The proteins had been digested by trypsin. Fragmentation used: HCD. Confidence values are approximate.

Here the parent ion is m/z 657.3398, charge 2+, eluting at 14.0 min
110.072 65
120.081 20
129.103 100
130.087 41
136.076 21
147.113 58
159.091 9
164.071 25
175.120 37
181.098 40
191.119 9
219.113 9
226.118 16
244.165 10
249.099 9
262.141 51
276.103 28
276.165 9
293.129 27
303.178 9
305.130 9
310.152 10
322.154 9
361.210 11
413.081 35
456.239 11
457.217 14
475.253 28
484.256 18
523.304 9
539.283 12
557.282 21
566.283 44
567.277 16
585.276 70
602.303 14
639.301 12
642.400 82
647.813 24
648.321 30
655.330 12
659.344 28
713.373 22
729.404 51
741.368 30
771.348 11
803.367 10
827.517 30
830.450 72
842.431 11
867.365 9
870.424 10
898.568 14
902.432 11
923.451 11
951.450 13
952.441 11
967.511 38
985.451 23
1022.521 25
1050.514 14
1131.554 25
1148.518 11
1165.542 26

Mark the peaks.
y1 (175.12) | y3 (303.18) | y8 (729.40) | y9 (830.45) | y10 (967.51) | y10(2+) (484.26) | b2 (219.11) | b5 (585.28) | y10-H2O(2+) (475.25) | y11-H2O(2+) (539.28) | b5-H2O (567.28) | a2 (191.12) | a5 (557.28) | immonium H (110.07) | immonium F (120.08)

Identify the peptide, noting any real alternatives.
FAQHTGANAIAGR (confident)

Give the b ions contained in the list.
b2 and b5.

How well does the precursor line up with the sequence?
That is an error of +1.1 ppm, since the calculated m/z is 657.3391.

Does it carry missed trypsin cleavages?
Missed cleavages: none.